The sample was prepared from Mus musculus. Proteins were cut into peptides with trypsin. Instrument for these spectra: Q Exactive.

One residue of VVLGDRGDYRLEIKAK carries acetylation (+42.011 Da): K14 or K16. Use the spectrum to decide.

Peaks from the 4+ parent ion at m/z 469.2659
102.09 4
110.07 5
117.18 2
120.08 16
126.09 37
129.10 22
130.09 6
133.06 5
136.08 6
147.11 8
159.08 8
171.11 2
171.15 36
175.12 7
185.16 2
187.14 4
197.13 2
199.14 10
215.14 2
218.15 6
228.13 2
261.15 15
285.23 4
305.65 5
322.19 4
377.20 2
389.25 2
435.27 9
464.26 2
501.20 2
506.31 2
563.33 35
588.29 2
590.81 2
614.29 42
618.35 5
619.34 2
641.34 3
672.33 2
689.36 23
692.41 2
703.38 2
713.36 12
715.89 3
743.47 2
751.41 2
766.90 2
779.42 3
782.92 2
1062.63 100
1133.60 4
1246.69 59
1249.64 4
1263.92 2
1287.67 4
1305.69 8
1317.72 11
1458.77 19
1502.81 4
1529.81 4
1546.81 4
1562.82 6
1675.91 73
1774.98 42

The modification is placed on K14, which gives VVLGDRGDYRLEIK(ac)AK. Take y1 at 147.11 and y2 at 218.15: this evidence fits K14 and not K16.

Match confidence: secure, 99%
Assignments:
mz,ion
126.09,K(ac)-NH3 immonium
129.10,y1-H2O
130.09,y1-NH3
136.08,Y immonium
147.11,y1
171.11,int. LG
171.15,a2
199.14,b2
218.15,y2
464.26,y11+++
743.47,y6
1062.63,y8
1562.82,y13
1675.91,y14
1774.98,y15